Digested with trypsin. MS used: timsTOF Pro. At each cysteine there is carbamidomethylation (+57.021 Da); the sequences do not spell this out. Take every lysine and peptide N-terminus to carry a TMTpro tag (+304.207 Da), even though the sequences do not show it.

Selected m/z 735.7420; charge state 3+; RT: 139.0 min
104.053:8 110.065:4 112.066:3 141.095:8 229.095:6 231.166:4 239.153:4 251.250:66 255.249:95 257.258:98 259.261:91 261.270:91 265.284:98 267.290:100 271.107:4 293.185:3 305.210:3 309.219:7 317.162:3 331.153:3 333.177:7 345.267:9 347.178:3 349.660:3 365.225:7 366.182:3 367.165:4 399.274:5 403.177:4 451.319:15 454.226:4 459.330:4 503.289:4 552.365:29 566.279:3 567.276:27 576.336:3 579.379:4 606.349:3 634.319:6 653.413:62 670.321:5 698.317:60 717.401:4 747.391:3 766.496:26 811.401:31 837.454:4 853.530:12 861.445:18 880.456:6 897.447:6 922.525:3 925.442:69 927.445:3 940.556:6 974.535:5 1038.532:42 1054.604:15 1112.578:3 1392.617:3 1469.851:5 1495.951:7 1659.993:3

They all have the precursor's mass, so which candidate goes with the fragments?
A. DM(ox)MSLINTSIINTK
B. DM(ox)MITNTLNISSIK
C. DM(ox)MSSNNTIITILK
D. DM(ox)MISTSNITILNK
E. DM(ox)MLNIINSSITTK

E; DM(ox)MLNIINSSITTK. b and y ions matched in the spectrum: 4 for A, 4 for B, 3 for C, 4 for D and 12 for E.

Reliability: 98%
Ions assigned: 451.319 [y1] | 552.365 [y2] | 653.413 [y3] | 766.496 [y4] | 853.530 [y5] | 940.556 [y6] | 1054.604 [y7] | 567.276 [b2] | 698.317 [b3] | 811.401 [b4] | 925.442 [b5] | 1038.532 [b6] | 634.319 [b3-CH4SO] | 861.445 [b5-CH4SO] | 670.321 [a3] | 897.447 [a5] | 104.053 [imm. M]